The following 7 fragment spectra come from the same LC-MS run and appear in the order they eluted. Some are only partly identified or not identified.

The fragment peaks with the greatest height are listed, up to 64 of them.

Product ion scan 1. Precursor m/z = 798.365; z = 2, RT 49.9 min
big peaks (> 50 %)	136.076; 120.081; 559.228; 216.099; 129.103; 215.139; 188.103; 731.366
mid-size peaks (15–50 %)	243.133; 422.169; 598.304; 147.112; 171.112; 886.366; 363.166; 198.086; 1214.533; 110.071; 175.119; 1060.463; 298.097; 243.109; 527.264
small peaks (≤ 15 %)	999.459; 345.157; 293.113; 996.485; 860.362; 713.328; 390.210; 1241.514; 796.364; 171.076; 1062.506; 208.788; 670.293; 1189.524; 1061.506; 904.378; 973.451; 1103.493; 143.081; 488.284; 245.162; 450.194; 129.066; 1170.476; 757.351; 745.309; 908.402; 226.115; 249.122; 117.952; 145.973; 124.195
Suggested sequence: ELYESLM(ox)DAHTNR isolated at M+1, 99%
Chemical formula: C66H103N19O25S
Peak assignments:
  110.071 imm. H
  136.076 imm. Y
  175.119 y1
  215.139 a2
  243.133 b2
  390.210 y3
  422.169 y7-NH3++
  527.264 y4
  598.304 y5
  713.328 y6
  796.364 y7-CH4SO
  860.362 y7
  973.451 y8
  996.485 y9-CH4SO
  1189.524 y10

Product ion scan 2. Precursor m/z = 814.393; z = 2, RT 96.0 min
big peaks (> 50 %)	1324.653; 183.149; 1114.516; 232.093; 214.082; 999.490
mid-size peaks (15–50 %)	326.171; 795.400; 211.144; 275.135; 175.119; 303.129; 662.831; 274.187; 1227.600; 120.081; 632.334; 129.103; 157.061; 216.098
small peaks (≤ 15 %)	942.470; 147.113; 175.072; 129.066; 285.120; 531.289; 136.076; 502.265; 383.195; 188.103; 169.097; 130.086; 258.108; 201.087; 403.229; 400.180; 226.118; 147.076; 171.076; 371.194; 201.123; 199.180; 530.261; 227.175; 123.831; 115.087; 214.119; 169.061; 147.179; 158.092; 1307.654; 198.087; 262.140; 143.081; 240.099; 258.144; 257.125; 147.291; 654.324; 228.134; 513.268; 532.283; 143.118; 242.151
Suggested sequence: SSGAPIDGFYTQEVR isolated at M+1, 99%
Chemical formula: C71H107N19O25
Peak assignments:
  120.081 imm. F
  129.066 int(GA)
  136.076 imm. Y
  147.076 a2
  157.061 b2-H2O
  158.092 y1-NH3
  169.097 int(AP)
  175.072 b2
  175.119 y1
  183.149 int(PI-CO)
  198.087 int(SGA-H2O)
  211.144 int(PI)
  214.082 b3-H2O
  216.098 int(SGA)
  226.118 int(GAP)
  232.093 b3
  240.099 int(QE-H2O)
  258.108 int(QE)
  274.187 y2
  275.135 a4
  285.120 b4-H2O
  303.129 b4
  326.171 int(PID)
  383.195 int(PIDG)
  400.180 b5
  403.229 y3
  513.268 b6
  530.261 int(PIDGF)
  531.289 y4
  632.334 y5
  662.831 y11++
  795.400 y6
  942.470 y7
  999.490 y8
  1114.516 y9
  1227.600 y10
  1324.653 y11

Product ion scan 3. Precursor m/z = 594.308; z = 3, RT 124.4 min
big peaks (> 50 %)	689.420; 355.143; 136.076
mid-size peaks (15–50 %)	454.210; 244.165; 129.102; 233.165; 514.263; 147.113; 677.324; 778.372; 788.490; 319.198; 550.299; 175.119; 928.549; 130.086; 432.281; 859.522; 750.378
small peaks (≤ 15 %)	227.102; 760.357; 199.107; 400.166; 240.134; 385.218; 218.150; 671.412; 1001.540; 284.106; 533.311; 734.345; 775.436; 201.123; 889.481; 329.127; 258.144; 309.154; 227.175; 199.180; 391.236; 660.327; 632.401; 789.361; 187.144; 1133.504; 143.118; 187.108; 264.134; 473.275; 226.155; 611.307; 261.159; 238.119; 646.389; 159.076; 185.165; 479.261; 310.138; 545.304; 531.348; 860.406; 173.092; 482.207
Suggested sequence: RLDEYTPEEIAAFPK isolated at M+2, 99%
Chemical formula: C81H123N19O26
Peak assignments:
  129.102 y1-H2O
  130.086 y1-NH3
  136.076 imm. Y
  147.113 y1
  226.155 y2-H2O
  244.165 y2
  385.218 b3
  391.236 y3
  514.263 b4
  533.311 y5
  611.307 int(PEEIAA)
  646.389 y6
  677.324 b5
  750.378 a6
  760.357 b6-H2O
  775.436 y7
  778.372 b6
  1001.540 y9
  1133.504 b9

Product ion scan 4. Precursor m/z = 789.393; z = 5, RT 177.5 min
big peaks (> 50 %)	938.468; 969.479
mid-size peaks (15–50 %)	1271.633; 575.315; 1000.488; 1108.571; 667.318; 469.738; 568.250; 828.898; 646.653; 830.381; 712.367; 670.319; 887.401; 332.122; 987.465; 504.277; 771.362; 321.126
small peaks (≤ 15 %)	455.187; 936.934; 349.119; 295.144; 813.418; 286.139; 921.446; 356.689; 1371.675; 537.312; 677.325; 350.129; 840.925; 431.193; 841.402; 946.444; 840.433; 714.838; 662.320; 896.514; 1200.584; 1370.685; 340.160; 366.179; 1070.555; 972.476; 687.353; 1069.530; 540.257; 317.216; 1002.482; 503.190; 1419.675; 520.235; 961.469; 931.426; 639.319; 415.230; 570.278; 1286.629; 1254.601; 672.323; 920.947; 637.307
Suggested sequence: THTDSKPYGPTSVGLDFSLPGFEHVYGIPEHAESLR isolated at M+2, 99%
Chemical formula: C178H262N46O56
Peak assignments:
  286.139 int(PTS)
  340.160 b3
  356.689 y6++
  415.230 int(LPGF)
  431.193 int(PGFE)
  455.187 b4
  469.738 y8++
  504.277 y4
  568.250 int(PGFEH)
  575.315 y5
  646.653 y17+++
  667.318 int(PGFEHV)
  670.319 b6
  677.325 b13-H2O++
  712.367 y6
  714.838 b14++
  828.898 b16++
  841.402 y7
  920.947 y16++
  921.446 y8-NH3
  936.934 b18-H2O++
  938.468 y8
  969.479 y17++
  987.465 b9
  1002.482 b19++
  1069.530 y19++
  1108.571 y10
  1200.584 y21++
  1254.601 y11-NH3
  1271.633 y11
  1370.685 y12
  1371.675 b13

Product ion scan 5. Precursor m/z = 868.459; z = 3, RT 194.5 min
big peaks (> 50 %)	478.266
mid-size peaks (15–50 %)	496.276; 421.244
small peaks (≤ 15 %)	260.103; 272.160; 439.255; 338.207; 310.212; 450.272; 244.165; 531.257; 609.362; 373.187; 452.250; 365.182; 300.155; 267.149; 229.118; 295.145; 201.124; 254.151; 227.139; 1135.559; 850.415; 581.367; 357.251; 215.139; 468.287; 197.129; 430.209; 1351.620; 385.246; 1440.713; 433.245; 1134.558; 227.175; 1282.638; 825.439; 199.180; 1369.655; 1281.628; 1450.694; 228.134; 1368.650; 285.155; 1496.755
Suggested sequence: unassigned

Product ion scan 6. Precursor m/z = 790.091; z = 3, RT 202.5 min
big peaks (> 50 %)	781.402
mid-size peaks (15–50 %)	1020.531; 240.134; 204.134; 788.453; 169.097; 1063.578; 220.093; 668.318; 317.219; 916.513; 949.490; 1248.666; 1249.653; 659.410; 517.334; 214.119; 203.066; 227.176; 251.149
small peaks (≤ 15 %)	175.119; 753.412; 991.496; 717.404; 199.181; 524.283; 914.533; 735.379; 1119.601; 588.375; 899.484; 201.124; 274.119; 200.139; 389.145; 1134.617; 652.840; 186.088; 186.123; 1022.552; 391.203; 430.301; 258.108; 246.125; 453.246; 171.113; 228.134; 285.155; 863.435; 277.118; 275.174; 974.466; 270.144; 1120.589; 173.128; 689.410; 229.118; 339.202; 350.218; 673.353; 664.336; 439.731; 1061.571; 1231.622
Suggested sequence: HLVM(ox)GNIPAAVNAFQEAASLLGK isolated at M+1, 99%
Chemical formula: C105H171N29O31S
Peak assignments:
  169.097 int(PA)
  171.113 int(AV)
  173.128 int(SL-CO)
  186.088 int(NA)
  186.123 y2-H2O
  199.181 int(LL-CO)
  200.139 int(NI-CO)
  201.124 int(SL)
  204.134 y2
  214.119 int(VN)
  227.176 int(LL)
  228.134 int(NI)
  240.134 int(PAA)
  251.149 b2
  258.108 int(QE)
  285.155 int(GNI)
  317.219 y3
  339.202 int(PAAV)
  350.218 b3
  391.203 b7++
  430.301 y4
  439.731 b8++
  453.246 int(PAAVN)
  517.334 y5
  524.283 int(PAAVNA)
  588.375 y6
  652.840 b13++
  659.410 y7
  668.318 b6
  673.353 y20+++
  717.404 b7-CH4SO
  753.412 a7
  781.402 b7
  788.453 y8
  899.484 y9-NH3
  916.513 y9
  949.490 b9
  1020.531 b10
  1063.578 y10
  1119.601 b11
  1134.617 y11
  1231.622 y12-NH3
  1248.666 y12

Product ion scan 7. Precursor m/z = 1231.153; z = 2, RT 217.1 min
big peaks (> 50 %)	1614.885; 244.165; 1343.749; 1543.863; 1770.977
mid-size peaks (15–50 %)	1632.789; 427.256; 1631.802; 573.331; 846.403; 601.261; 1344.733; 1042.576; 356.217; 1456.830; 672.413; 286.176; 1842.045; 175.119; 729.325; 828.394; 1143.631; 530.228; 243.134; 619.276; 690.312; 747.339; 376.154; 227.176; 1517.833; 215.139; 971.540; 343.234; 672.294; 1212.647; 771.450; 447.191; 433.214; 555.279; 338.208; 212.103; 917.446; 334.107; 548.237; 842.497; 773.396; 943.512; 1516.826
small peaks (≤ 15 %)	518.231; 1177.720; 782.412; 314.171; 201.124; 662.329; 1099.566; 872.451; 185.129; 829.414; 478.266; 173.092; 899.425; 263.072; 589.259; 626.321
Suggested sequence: TALM(ox)DAAGVASLLSTAEAVVTEVPK isolated at M+1, 99%
Chemical formula: C106H182N26O38S
Peak assignments:
  173.092 b2
  185.129 int(AL)
  201.124 int(SL)
  227.176 int(LL)
  244.165 y2
  263.072 int(M(ox)D)
  286.176 b3
  334.107 int(M(ox)DA)
  343.234 y3
  376.154 int(LM(ox)D)
  433.214 b4
  447.191 int(ALM(ox)D)
  530.228 b5-H2O
  548.237 b5
  555.279 b6-CH4SO
  573.331 y5
  601.261 b6-H2O
  619.276 b6
  672.294 b7-H2O
  690.312 b7
  729.325 b8-H2O
  747.339 b8
  771.450 y7
  828.394 b9-H2O
  842.497 y8
  846.403 b9
  899.425 b10-H2O
  917.446 b10
  971.540 y9
  1042.576 y10
  1099.566 b12-H2O
  1143.631 y11
  1212.647 b13-H2O
  1343.749 y13
  1456.830 y14
  1543.863 y15
  1614.885 y16
  1770.977 y18
  1842.045 y19

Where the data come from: Derived from Taeniopygia guttata. Conditions of this sample: run type: fraction series; extract: RIPA buffer protein extract, SDS-PAGE in-gel tryptic digest. Proteolytic enzyme: trypsin. Tandem mass spectra were obtained on Q Exactive by means of HCD fragmentation.